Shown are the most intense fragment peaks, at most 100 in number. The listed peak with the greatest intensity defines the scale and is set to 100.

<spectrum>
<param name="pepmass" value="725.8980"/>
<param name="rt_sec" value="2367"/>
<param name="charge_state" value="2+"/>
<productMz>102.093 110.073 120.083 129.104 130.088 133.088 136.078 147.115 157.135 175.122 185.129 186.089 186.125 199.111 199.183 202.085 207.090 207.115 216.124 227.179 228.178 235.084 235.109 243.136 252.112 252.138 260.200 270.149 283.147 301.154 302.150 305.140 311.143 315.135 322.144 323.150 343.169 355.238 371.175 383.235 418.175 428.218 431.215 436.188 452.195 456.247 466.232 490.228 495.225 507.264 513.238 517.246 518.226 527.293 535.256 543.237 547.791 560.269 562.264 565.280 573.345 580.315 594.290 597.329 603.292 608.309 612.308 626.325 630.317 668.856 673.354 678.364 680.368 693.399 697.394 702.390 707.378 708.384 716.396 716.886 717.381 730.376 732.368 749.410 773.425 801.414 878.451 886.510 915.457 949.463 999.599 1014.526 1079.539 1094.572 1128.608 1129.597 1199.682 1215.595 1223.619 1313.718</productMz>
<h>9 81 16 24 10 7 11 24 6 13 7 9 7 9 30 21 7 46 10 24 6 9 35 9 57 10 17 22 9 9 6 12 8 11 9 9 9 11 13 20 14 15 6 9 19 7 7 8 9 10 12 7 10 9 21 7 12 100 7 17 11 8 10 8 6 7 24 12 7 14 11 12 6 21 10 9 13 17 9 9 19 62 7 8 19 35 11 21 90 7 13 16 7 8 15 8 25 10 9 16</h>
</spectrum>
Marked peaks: 147.115 = y_1; 260.200 = y_2; 573.345 = y_5; 702.390 = y_6; 773.425 = y_7; 886.510 = y_8; 999.599 = y_9; 1199.682 = y_11; 1313.718 = y_12; 252.112 = b_2; 323.150 = b_3; 452.195 = b_4; 565.280 = b_5; 678.364 = b_6; 749.410 = b_7; 878.451 = b_8; 129.104 = y_1-H2O; 130.088 = y_1-NH3; 235.084 = b_2-NH3; 305.140 = b_3-H2O; 732.368 = b_7-NH3; 431.215 = b_8-NH3²⁺; 716.886 = parent-H2O²⁺; 717.381 = parent-NH3²⁺; 315.135 = internal NAE; 428.218 = internal NAEI; 110.073 = Imm-H
Shortlist:
  HNAEILAEANQLK, 99%
Modifications: none; Formula: C62H103N19O21; Theoretical neutral mass: 1449.7576 Da; Cleavages seen: 10 of 12; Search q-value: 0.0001; Protein: Large ribosomal subunit protein bL9 (rplI, A0AAW8REQ6); Position in protein: 57-69; Protein's organism: Carnobacterium divergens; Residues whose order the peaks leave open: A9-Q11

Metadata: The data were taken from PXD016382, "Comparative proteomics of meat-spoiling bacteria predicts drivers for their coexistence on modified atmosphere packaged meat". Experimental condition: material: bacterial cells; medium: meat simulation medium; time: exponential growth phase. Proteins were digested with trypsin. Tandem mass spectra were obtained on Q Exactive HF-X by means of HCD fragmentation.